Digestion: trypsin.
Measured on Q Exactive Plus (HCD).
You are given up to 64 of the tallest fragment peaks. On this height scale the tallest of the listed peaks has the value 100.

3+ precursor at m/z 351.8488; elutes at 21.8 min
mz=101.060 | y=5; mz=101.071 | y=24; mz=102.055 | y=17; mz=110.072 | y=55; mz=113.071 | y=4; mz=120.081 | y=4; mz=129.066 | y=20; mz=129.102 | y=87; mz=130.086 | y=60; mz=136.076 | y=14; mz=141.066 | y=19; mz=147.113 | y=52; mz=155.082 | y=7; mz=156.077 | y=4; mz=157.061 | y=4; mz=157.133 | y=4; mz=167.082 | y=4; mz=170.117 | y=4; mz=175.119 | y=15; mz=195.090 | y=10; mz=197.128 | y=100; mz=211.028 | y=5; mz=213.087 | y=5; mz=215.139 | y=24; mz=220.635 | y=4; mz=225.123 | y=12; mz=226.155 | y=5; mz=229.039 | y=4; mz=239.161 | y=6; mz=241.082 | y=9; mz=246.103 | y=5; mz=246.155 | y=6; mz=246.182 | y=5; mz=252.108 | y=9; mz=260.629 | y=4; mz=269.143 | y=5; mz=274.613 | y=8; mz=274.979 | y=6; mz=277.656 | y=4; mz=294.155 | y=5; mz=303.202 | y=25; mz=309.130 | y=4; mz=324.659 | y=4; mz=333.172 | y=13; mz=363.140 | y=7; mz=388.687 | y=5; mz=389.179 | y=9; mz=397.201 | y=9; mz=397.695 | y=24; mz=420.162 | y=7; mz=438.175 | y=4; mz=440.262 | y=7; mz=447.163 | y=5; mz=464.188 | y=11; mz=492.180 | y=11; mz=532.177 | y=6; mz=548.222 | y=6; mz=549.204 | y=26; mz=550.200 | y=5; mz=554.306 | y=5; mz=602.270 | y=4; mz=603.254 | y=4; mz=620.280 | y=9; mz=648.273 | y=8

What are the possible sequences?
ELQENHGVK
Confidence: very strong

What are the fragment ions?
147.113: y1
246.182: y2
303.202: y3
440.262: y4
220.635: y4²⁺
554.306: y5
277.656: y5²⁺
129.102: y1-H2O
130.086: y1-NH3
269.143: y5-NH3²⁺
333.172: y6-H2O²⁺
397.201: y7-H2O²⁺
397.695: y7-NH3²⁺
225.123: b2-H2O
102.055: a1
215.139: a2
294.155: int(HGV)
309.130: int(NHG)
438.175: int(ENHG)
101.071: Q immonium
110.072: H immonium

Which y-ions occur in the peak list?
y1, y2, y3, y4 and y5.

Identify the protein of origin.
Dihydrolipoyllysine-residue acetyltransferase component 1 of pyruvate dehydrogenase complex, mitochondrial (LTA3, Q0WQF7), residues 450 to 458; number of other genes with the same peptide: 3.

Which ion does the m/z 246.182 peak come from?
Assignment for m/z 246.182: y2, i.e. the last 2 residues (VK), charge 1+.